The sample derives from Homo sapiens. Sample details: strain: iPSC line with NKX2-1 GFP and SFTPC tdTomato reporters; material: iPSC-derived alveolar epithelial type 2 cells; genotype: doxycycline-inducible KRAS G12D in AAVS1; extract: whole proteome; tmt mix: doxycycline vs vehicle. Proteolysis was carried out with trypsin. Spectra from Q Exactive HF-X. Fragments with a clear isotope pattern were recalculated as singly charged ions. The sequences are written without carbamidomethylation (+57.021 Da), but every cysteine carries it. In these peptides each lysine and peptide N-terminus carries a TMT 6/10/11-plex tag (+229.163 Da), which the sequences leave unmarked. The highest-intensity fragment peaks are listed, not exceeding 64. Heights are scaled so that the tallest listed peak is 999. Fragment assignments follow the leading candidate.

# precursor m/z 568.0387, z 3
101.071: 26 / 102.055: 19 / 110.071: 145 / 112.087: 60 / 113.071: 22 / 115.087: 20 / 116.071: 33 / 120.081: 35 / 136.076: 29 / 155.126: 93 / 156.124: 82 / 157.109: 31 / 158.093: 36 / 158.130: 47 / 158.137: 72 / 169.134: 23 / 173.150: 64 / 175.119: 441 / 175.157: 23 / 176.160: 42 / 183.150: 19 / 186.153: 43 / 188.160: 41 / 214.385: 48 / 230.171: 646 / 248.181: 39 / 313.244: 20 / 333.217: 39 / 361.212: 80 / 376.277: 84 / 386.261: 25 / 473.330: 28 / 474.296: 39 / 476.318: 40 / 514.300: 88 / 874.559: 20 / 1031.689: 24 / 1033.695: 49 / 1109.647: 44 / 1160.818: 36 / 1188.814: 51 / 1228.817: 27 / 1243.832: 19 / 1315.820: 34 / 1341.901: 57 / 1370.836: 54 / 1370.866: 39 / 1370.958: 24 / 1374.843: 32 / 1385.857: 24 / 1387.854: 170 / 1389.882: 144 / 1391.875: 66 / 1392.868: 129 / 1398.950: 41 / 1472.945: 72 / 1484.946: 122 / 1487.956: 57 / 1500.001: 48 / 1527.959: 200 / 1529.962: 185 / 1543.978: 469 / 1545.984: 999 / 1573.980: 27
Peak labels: [(175.12, "y(1) +R"), (514.30, "y(4) +PLE"), (1228.82, "y(6) +KK"), (1341.90, "y(7) +I"), (361.21, "b(1) +M"), (474.30, "b(2) +I"), (1188.81, "b(4) +KK"), (1398.95, "b(6) +PL"), (157.11, "y(1)-18"), (158.09, "y(1)-17"), (333.22, "a(1)"), (1160.82, "a(4)"), (1370.96, "a(6)"), (102.06, "imm(E)"), (112.09, "imm(R-17)"), (230.17, "intact tag")]
Plausible peptides:
1. MIKKPLER	0.99
Chemical formula: C69[13C]12H143N16[15N]3O17S
Calculated mass: 1701.0944 Da
Share of listed intensity explained: 29%
Backbone bonds with an ion: 5 of 7
Neutral mass: 1701.094 Da